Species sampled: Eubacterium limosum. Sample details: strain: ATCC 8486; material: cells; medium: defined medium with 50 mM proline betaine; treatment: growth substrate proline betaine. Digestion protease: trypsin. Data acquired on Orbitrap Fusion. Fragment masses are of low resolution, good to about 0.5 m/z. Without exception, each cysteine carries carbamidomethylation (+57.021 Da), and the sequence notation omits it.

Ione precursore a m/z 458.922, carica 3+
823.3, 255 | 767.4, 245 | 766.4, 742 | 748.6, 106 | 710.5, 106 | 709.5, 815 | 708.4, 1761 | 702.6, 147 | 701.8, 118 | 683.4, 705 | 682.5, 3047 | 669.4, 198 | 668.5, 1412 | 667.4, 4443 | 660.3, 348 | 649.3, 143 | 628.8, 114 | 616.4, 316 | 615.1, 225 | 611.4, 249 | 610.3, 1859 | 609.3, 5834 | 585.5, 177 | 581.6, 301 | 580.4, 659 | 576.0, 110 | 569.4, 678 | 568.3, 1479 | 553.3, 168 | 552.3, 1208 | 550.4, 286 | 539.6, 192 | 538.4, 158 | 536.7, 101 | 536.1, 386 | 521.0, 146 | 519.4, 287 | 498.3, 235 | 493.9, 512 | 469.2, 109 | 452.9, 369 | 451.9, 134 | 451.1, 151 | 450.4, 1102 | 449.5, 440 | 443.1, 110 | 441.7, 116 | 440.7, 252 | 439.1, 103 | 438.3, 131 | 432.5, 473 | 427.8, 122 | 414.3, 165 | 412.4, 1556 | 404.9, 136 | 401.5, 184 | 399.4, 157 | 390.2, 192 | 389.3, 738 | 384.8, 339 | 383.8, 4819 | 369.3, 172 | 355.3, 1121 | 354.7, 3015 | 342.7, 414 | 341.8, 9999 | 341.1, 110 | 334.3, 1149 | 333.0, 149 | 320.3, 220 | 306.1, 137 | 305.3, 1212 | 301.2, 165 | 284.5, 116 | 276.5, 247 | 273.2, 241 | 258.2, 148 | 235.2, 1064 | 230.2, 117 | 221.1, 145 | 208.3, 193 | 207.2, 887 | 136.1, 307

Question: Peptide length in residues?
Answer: 12 residues.

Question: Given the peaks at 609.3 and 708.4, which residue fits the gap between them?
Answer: Gap 99.1: valine (V), residue mass 99.1.

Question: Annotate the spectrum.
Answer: y5 609.3, b7^2+ 383.8, b6 667.4, y6^2+ 354.7, y5 M+1 610.3, y6 708.4, b8^2+ 412.4, b5 568.3, b6 M+1 668.5, y5^2+ 305.3, y4 552.3, b6^2+ 334.3, y6 M+1 709.5, b7 766.4, y3 389.3, b5 M+1 569.4, b9^2+ 493.9, Imm-Y 136.1, b7 M+1 767.4, y3 M+1 390.2, y4 M+1 553.3

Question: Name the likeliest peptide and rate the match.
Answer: LPIDEVVGYIEK
Probability correct: 0.99

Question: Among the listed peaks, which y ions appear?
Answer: y3, y4, y5 and y6.